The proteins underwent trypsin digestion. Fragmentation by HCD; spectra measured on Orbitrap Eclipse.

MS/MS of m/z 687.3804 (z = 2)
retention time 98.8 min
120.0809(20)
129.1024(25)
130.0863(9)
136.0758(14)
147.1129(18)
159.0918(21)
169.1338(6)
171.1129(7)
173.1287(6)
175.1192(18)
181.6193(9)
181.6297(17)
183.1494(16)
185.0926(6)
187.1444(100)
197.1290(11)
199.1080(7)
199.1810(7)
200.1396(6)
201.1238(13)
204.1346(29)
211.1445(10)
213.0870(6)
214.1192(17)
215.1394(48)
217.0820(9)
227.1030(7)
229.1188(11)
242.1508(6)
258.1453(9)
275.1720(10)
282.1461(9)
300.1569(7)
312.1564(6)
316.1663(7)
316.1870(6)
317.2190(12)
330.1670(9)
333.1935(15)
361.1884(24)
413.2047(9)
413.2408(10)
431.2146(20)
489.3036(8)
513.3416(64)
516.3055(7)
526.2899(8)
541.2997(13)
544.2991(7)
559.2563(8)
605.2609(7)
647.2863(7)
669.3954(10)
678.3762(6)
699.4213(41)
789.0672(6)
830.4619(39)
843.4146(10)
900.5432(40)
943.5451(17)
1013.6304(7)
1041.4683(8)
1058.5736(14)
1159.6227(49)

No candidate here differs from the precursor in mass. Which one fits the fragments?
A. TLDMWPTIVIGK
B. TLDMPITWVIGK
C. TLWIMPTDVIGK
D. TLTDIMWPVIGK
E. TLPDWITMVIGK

Choice D (TLTDIMWPVIGK).

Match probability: 99%
Fragment annotation: 129.1024 [y1-H2O], 130.0863 [y1-NH3], 147.1129 [y1], 159.0918 [immonium W], 171.1129 [IG internal], 187.1444 [a2], 197.1290 [b2-H2O], 201.1238 [DI-CO internal], 204.1346 [y2], 215.1394 [b2], 217.0820 [TD internal], 229.1188 [DI internal], 312.1564 [LTD-H2O internal], 316.1870 [b3], 317.2190 [y3], 330.1670 [LTD internal], 413.2047 [b4-H2O], 431.2146 [b4], 513.3416 [y5], 516.3055 [a5], 526.2899 [b5-H2O], 544.2991 [b5], 678.3762 [parent-H2O 2+], 699.4213 [y6], 830.4619 [y7], 843.4146 [b7-H2O], 943.5451 [y8], 1058.5736 [y9], 1159.6227 [y10]